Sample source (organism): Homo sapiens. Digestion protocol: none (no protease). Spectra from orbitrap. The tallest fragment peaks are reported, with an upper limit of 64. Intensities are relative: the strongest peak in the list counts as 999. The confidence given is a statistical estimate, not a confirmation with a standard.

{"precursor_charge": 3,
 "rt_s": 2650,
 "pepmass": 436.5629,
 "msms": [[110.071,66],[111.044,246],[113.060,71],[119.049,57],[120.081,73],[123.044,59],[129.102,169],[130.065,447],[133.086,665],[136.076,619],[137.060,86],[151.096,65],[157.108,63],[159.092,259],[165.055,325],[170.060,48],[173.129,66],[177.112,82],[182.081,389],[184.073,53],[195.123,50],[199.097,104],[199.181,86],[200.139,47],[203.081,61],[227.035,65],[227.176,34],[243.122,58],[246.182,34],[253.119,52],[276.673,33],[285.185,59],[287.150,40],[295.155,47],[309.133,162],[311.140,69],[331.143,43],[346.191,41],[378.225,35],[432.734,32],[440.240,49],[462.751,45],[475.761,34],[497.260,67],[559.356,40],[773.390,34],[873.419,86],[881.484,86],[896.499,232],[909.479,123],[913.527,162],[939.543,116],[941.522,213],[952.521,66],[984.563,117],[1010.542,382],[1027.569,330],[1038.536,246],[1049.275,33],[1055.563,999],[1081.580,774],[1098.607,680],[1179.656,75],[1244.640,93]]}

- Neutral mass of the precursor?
  By the relation M = (m/z − 1.00728) × 3, M is 1306.667 Da.

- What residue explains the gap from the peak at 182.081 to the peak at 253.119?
  The interval measures 71.038 and matches alanine (A), residue mass 71.037.

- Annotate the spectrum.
  y1+ (182.08), y2+ (253.12), b4++ (285.19), b5++ (378.23), b6+ (941.52), b7+ (1055.56), b4-NH3++ (276.67), b6-NH3++ (462.75), b7-NH3+ (1038.54), a6+ (913.53), a7+ (1027.57), imm(Y) (136.08), imm(W) (159.09)

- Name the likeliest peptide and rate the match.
  RQKRWWNAY
Estimated confidence: 99%

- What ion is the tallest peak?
  mz=1055.563; ion=b7+; description=the first 7 residues (RQKRWWN), charge 1+

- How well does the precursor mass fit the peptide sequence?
  Referenced to the computed m/z of 436.5634, the error is -1.1 ppm.

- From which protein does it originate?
  Ubiquitin carboxyl-terminal hydrolase 9X (USP9X, Q93008), residues 1941 to 1949; it is shared, with other genes numbering 1.